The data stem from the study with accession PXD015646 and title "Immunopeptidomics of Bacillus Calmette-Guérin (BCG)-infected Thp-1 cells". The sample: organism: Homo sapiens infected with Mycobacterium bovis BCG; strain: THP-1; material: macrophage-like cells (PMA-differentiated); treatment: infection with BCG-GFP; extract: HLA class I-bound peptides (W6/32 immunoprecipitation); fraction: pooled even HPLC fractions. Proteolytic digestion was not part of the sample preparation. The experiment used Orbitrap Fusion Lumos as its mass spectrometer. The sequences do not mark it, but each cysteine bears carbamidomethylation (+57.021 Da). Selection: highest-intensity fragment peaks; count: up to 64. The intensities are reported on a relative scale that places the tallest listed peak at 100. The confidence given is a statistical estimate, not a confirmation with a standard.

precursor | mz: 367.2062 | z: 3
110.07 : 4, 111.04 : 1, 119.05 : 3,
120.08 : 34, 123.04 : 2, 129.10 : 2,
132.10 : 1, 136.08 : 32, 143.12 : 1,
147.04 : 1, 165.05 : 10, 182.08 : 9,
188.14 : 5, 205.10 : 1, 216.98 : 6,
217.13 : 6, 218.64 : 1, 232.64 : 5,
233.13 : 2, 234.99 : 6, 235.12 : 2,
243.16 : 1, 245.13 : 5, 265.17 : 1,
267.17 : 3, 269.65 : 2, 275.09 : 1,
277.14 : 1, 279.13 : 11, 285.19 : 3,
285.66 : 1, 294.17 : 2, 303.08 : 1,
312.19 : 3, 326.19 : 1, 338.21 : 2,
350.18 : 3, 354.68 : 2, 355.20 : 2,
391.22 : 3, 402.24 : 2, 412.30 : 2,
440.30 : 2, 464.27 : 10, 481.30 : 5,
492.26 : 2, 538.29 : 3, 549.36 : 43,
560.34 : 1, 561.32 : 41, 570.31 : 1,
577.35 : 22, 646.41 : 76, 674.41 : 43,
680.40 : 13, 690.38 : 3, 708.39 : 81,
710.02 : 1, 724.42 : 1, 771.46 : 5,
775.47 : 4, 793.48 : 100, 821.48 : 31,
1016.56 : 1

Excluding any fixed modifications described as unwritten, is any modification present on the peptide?
No reportable modification.

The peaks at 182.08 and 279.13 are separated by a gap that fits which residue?
The spacing comes out at 97.05. That corresponds to proline (P), residue mass 97.05.

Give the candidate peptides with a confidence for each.
FPHRLGLPY (very strong)

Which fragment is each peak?
a7 (793.48), b6 (708.39), PHRLGL internal (674.41), PHRLG internal (561.32), imm(F) (120.08), imm(Y) (136.08), b7 (821.48), a6 (680.40), y2 (279.13), HRLG internal (464.27), y1 (182.08), a2 (217.13), b2 (245.13), imm(H) (110.07), b6-H2O (690.38), b4 (538.29), PHR internal (391.22), b4^2+ (269.65), b7-H2O^2+ (402.24), RLGL internal (440.30), b5^2+ (326.19)

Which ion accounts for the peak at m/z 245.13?
m/z 245.13 corresponds to b2, i.e. the first 2 residues (FP), charge 1+.

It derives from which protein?
RNA exonuclease 1 homolog (REXO1, Q8N1G1, Homo sapiens), residues 1165 to 1173.

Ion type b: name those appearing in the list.
b2, b4, b5, b6 and b7.

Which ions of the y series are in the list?
y1 and y2.